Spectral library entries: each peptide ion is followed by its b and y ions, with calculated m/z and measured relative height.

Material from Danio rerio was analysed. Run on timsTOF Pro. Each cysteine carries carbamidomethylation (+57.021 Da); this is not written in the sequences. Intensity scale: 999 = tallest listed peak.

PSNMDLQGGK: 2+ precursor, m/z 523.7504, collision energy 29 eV
261.16   706 y3, 299.14   999 b3, 389.21   972 y4, 430.18   386 b4
502.30   186 y5, 545.20   546 b5, 617.33   679 y6, 658.29   306 b6
748.37   799 y7, 862.41   186 y8, 949.44   306 y9

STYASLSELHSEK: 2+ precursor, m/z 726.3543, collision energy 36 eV
276.16   186 y2, 352.15   999 b3, 363.19   593 y3, 423.19   411 b4
500.25   631 y4, 510.22   249 b5, 613.33   492 y5, 623.30   182 b6
710.34   234 b7, 742.37   469 y6, 829.41   818 y7, 839.38   143 b8
942.49   272 y8, 1029.52   330 y9, 1089.52   210 b10, 1100.56   225 y10
1263.62   215 y11

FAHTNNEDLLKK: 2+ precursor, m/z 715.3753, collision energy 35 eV
275.21   612 y2, 356.17   245 b3, 388.29   999 y3, 457.22   999 b4
501.38   734 y4, 571.26   795 b5, 616.40   408 y5, 745.45   428 y6
814.35   816 b7, 859.49   693 y7, 929.37   367 b8, 973.53   184 y8
1042.46   754 b9, 1074.58   428 y9, 1155.54   449 b10

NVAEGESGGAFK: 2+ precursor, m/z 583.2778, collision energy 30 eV
214.12   382 b2, 285.16   505 b3, 365.22   505 y3, 422.24   595 y4
479.26   101 y5, 566.29   427 y6, 695.34   314 y7, 752.36   483 y8
881.40   517 y9, 952.44   999 y10, 1019.44   135 b11

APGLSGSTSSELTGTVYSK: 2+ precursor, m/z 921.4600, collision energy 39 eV
226.12   145 b3, 234.14   354 y2, 339.20   516 b4, 397.21   387 y3
426.23   999 b5, 483.26   467 b6, 496.28   902 y4, 570.29   564 b7
597.32   451 y5, 654.35   628 y6, 671.34   693 b8, 755.39   145 y7
758.37   419 b9, 845.40   387 b10, 974.44   451 b11, 1087.53   306 b12

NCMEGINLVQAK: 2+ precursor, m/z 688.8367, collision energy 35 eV
218.15   368 y2, 275.08   217 b2, 346.21   565 y3, 406.12   330 b3
445.28   999 y4, 535.16   273 b4, 558.36   396 y5, 592.19   85 b5
672.40   292 y6, 705.27   519 b6, 785.49   217 y7, 819.31   330 b7
842.51   895 y8, 932.40   104 b8, 971.55   94 y9, 1102.59   94 y10

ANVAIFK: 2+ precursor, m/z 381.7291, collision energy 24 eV
285.16   500 b3, 294.18   690 y2, 407.27   559 y3, 478.30   999 y4
577.37   214 y5, 691.41   321 y6

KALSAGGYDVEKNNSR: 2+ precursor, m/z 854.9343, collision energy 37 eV
313.22   674 b3, 376.19   390 y3, 400.26   276 b4, 471.29   503 b5
490.24   268 y4, 528.31   374 b6, 585.34   187 b7, 618.33   219 y5
747.37   333 y6, 748.40   73 b8, 846.44   999 y7, 863.43   219 b9
961.47   252 y8, 962.49   601 b10, 1091.54   203 b11, 1124.53   317 y9
1181.55   73 y10, 1238.58   520 y11, 1309.61   479 y12, 1396.65   333 y13
1509.73   81 y14

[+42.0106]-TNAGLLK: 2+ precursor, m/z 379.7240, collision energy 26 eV
260.20   321 y2, 329.15   999 b3, 373.28   197 y3, 386.17   233 b4
430.30   66 y4, 499.25   168 b5, 612.34   583 b6

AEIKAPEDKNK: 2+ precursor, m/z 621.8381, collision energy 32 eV
201.09   100 b2, 261.16   144 y2, 314.17   181 b3, 389.25   207 y3
442.27   266 b4, 504.28   222 y4, 513.30   285 b5, 633.32   181 y5
730.37   999 y6, 739.40   211 b7, 801.41   770 y7, 854.43   96 b8
929.51   337 y8, 982.52   78 b9, 1042.59   48 y9

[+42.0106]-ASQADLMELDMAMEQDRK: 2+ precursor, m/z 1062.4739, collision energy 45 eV
303.21   999 y2, 329.15   100 b3, 400.18   669 b4, 418.24   69 y3
515.21   569 b5, 546.30   730 y4, 628.29   960 b6, 675.34   292 y5
759.33   154 b7, 806.38   430 y6, 877.42   484 y7, 888.38   169 b8
1001.46   238 b9, 1008.46   238 y8, 1116.49   146 b10, 1123.49   215 y9
1236.57   261 y10, 1365.61   215 y11, 1496.65   307 y12